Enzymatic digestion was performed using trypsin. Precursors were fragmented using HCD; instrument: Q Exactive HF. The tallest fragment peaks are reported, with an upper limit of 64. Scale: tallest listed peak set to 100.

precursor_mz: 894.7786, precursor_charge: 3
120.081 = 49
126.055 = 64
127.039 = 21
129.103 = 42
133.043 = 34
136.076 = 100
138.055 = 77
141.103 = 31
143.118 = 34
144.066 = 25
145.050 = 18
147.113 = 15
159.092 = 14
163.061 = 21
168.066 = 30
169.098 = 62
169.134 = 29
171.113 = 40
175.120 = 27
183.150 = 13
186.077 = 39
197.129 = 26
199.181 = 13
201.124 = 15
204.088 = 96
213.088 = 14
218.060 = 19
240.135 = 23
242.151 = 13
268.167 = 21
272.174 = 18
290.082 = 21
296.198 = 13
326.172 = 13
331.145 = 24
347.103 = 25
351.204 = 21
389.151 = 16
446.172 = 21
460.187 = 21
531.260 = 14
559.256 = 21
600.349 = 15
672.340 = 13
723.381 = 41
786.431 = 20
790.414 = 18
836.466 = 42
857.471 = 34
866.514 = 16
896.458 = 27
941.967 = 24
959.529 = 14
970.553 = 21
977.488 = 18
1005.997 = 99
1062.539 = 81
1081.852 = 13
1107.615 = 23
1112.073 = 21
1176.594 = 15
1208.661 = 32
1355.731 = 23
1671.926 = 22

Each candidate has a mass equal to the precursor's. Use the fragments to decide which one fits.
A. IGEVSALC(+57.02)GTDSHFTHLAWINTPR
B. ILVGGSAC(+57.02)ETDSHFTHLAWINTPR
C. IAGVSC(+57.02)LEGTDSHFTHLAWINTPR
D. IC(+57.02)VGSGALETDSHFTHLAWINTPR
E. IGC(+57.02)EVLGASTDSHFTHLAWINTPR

The answer is E. Count the b and y ions that match: 11 for A, 10 for B, 11 for C, 10 for D and 21 for E.

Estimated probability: 0.99
Ions assigned: [(120.081, "Imm-F"), (133.043, "Imm-C(cam)"), (143.118, "a2"), (159.092, "Imm-W"), (171.113, "b2"), (175.120, "y1"), (242.151, "int(LGA)"), (272.174, "y2"), (331.145, "b3"), (347.103, "int(GC(+57.02)E)"), (389.151, "int(C(+57.02)EV)"), (446.172, "int(GC(+57.02)EV)"), (460.187, "b4"), (531.260, "a5"), (559.256, "b5"), (600.349, "y5"), (672.340, "b6"), (786.431, "y6"), (790.414, "y13^2+"), (857.471, "y7"), (941.967, "y16^2+"), (970.553, "y8"), (977.488, "y17^2+"), (1005.997, "y18^2+"), (1062.539, "y19^2+"), (1107.615, "y9"), (1112.073, "y20^2+"), (1176.594, "y21^2+"), (1208.661, "y10"), (1355.731, "y11")]